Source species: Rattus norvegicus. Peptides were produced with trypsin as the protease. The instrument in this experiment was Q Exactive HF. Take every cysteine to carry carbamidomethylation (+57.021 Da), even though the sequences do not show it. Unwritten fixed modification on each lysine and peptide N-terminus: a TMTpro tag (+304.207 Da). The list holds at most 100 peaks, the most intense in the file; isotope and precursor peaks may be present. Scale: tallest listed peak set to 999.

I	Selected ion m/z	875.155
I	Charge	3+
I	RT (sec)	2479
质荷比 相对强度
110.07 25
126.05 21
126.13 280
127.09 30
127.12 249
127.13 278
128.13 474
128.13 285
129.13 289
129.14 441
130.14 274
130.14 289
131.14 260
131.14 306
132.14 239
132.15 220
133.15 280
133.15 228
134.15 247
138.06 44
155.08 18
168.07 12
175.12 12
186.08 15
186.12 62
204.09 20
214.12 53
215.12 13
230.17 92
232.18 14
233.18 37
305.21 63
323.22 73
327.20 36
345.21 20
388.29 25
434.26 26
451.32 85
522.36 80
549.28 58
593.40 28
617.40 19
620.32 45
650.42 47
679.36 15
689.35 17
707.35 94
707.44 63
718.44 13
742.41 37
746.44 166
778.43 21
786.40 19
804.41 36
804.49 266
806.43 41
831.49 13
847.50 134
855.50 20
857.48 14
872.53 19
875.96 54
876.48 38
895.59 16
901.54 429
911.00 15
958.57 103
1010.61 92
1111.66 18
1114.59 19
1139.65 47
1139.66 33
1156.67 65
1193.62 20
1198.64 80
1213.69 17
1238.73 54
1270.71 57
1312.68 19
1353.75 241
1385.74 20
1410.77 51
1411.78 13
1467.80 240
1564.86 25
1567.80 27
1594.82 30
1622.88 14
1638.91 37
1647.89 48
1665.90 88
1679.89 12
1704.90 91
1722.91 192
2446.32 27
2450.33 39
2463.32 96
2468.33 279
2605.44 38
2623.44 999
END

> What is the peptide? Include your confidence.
{"SAKDEVDGGPTGPPGGAAK": "confident"}

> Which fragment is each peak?
126.13 is reporter ion, 127.09 is internal GP-CO, 127.12 is reporter ion, 127.13 is reporter ion, 128.13 is reporter ion, 128.13 is reporter ion, 129.13 is reporter ion, 129.14 is reporter ion, 130.14 is reporter ion, 130.14 is reporter ion, 131.14 is reporter ion, 131.14 is reporter ion, 132.14 is reporter ion, 132.15 is reporter ion, 133.15 is reporter ion, 133.15 is reporter ion, 134.15 is reporter ion, 155.08 is internal GP, 305.21 is cleaved tag, 451.32 is y_1, 522.36 is y_2, 593.40 is y_3, 650.42 is y_4, 707.44 is y_5, 804.49 is y_6, 895.59 is b_3, 901.54 is y_7, 958.57 is y_8, 1010.61 is b_4, 1111.66 is a_5, 1139.65 is b_5, 1156.67 is y_10, 1213.69 is y_11, 1238.73 is b_6, 1270.71 is y_12, 1353.75 is b_7, 1385.74 is y_13, 1410.77 is b_8, 1411.78 is b_8 13C, 1467.80 is b_9, 1564.86 is b_10, 1647.89 is b_11-H2O, 1665.90 is b_11, 1704.90 is b_12-H2O, 1722.91 is b_12, 2623.44 is precursor

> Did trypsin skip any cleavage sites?
1, after K3.

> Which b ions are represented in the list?
b3, b4, b5, b6, b7, b8, b9, b10, b11 and b12.

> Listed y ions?
y1, y2, y3, y4, y5, y6, y7, y8, y10, y11, y12 and y13.